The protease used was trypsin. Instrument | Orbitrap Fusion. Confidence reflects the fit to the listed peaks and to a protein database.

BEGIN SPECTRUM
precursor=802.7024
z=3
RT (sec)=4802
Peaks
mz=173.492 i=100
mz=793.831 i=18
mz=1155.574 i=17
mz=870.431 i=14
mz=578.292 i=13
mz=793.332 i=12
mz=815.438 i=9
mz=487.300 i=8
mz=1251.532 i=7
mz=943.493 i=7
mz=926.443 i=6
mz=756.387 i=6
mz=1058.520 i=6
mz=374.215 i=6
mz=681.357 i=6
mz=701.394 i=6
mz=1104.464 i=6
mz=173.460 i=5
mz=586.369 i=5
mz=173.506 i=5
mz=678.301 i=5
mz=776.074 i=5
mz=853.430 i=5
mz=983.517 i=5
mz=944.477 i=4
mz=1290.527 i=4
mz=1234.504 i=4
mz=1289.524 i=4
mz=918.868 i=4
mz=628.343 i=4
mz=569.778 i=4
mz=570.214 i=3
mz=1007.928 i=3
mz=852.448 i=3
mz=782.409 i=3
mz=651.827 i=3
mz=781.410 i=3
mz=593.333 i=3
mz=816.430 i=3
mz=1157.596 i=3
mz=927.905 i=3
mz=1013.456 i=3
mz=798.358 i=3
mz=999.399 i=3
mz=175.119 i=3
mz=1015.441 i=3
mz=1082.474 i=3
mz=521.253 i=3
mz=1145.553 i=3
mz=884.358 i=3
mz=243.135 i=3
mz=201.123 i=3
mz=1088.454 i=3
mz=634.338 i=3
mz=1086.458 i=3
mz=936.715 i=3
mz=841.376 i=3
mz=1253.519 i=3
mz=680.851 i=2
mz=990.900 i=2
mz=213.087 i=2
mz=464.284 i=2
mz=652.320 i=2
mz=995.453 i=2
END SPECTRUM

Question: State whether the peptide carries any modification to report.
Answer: Yes. To be listed: carboxymethylation on C8.

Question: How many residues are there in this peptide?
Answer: 19 amino acid residues.

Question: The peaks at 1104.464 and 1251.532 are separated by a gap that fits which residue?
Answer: Observed difference: 147.068. Matching residue: phenylalanine (F). Residue mass: 147.068.

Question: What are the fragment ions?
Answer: 1155.574 = y10, 578.292 = y10(2+), 815.438 = y7, 487.300 = y4, 1251.532 = b9, 943.493 = y8, 1058.520 = y9, 374.215 = y3, 701.394 = y6, 1104.464 = b8, 586.369 = y5, 1234.504 = b9-NH3, 569.778 = y10-NH3(2+), 570.214 = internal-PDQND, 651.827 = y11(2+), 175.119 = y1, 521.253 = y9-NH3(2+), 1086.458 = b8-H2O, 652.320 = b5-H2O

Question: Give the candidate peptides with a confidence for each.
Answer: QYLHQWSC[Carboxymethyl]FPDQNDVIQAR (99%)

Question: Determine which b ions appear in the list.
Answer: b8 and b9.